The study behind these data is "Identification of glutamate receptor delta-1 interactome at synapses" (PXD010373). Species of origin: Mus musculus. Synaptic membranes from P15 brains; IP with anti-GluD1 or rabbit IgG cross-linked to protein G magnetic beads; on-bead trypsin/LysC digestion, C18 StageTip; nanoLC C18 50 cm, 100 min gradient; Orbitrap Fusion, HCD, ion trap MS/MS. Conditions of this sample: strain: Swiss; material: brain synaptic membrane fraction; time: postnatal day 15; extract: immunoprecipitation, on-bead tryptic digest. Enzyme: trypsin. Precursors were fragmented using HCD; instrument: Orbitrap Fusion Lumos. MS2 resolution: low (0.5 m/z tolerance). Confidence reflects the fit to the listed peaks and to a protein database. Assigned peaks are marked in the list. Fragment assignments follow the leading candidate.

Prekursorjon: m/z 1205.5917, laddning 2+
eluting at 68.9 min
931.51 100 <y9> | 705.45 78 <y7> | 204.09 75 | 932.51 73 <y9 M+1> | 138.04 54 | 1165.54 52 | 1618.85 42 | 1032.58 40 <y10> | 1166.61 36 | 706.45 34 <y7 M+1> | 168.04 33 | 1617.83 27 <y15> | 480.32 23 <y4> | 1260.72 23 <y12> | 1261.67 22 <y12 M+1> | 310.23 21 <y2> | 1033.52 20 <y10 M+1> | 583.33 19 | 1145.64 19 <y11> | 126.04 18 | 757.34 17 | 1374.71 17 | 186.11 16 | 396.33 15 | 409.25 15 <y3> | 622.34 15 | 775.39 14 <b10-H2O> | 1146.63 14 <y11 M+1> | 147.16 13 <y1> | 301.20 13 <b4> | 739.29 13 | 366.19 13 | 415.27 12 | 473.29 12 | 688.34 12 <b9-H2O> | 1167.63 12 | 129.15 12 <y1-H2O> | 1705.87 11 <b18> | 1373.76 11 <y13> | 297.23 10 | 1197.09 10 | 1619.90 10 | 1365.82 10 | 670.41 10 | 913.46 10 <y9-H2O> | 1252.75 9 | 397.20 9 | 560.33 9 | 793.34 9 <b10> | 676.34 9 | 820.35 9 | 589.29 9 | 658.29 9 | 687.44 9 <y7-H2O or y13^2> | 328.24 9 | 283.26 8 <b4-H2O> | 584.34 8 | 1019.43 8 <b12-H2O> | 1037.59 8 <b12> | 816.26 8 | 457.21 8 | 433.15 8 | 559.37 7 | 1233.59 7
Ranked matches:
  VSGGSGSSSSPFLDLTPEPGAAVYK (confidence 99%)
Chemical formula: C106H164N26O38; Error: -0.5 ppm; Intensity explained: 50%; Cleavages seen: 12 of 24; From protein: PH and SEC7 domain-containing protein 1 (Psd, Q5DTT2); Position in protein: 735-759; Measured neutral mass: 2409.169 Da